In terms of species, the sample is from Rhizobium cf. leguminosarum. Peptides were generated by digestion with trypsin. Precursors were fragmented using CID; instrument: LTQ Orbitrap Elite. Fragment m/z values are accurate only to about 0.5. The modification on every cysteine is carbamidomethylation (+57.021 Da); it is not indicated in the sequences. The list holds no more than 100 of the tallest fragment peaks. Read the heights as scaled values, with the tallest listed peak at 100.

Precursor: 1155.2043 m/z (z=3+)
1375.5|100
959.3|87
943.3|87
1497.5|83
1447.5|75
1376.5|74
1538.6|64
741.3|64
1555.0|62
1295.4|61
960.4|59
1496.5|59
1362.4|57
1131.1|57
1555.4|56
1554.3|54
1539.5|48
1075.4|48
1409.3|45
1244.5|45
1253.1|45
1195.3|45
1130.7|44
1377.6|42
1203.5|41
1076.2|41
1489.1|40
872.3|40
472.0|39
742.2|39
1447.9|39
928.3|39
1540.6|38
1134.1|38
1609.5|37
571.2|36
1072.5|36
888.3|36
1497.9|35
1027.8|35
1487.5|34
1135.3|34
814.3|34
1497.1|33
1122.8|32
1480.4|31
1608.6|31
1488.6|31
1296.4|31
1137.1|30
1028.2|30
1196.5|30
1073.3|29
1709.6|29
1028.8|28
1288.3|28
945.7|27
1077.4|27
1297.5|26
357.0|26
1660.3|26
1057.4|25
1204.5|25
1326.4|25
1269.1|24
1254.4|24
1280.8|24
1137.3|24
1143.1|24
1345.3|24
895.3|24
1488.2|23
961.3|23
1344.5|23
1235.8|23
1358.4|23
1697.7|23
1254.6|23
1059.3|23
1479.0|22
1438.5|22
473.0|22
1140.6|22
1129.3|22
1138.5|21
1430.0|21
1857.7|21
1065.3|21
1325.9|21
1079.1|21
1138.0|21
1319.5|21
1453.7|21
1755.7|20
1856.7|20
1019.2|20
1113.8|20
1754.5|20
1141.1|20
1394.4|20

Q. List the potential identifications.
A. VLDKNEDNFGYNAQTSEYGDMIAM[Oxidation]GIVDPLK
Match confidence: 90%
Not ruled out: none found

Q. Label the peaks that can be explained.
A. y13+ 1375.5, y9+ 959.3, y13+ 13C 1376.5, y14+ 1538.6, y7+ 741.3, b11+ 1295.4, y9+ 13C 960.4, b27++ 1496.5, b24++ 1362.4, b20++ 1131.1, b28++ 1554.3, y14+ 13C 1539.5, b9+ 1075.4, b12+ 1409.3, b22++ 1253.1, y22++ 1195.3, y11+ 1203.5, b9+ 13C 1076.2, y4+ 472.0, y7+ 13C 742.2, y26++ 1447.9, b8+ or y17++ 928.3, b14+ 13C 1609.5, y5+ 571.2, y10+ 1072.5, y8+ 888.3, y19++ 1027.8, b7+ 814.3, b13+ 1480.4, b14+ 1608.6, b11+ 13C 1296.4, b15+ 1709.6, b23++ 1288.3, y3+ 357.0, y11+ 13C 1204.5, y23++ 1269.1, y13-NH3+ 1358.4, y24++ 1325.9

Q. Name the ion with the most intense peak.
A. The m/z 1375.5 peak is y13+, meaning the last 13 residues (GDMIAMGIVDPLK), charge 1+.

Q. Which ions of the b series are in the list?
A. b7, b9, b11, b12, b13, b14, b15, b20, b22, b23, b24, b27 and b28.